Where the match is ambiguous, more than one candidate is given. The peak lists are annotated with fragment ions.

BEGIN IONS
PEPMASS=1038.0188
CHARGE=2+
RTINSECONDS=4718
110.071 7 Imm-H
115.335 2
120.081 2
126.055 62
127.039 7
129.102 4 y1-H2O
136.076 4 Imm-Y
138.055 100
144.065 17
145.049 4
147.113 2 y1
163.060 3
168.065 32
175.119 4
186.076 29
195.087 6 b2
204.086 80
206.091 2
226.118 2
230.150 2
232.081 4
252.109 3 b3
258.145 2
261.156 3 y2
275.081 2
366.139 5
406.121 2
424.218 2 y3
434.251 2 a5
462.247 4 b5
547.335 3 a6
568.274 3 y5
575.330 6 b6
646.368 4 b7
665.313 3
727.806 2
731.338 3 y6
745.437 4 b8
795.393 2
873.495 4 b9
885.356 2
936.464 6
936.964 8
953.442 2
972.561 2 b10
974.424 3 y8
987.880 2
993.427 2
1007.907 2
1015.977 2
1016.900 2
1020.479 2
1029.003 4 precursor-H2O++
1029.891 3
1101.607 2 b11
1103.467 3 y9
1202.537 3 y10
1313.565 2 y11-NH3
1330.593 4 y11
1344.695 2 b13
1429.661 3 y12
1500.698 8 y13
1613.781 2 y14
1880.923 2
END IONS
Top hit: HGGPIIAVQVENEYGSYNK (probable)
Precursor mass error: +5.3 ppm; Matched intensity: 20%; Cleavages seen: 14 of 18; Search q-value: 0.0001; Protein match: Beta-galactosidase (GLB1L2, A0ABI0P643); Protein's organism: Bos taurus

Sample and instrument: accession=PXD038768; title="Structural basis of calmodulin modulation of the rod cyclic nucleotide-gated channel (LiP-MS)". Organism(s): Bos taurus. Experimental condition: material: rod outer segment membranes. Digestion was done with trypsin. Instrument: Orbitrap Exploris 480 (fragmentation by HCD).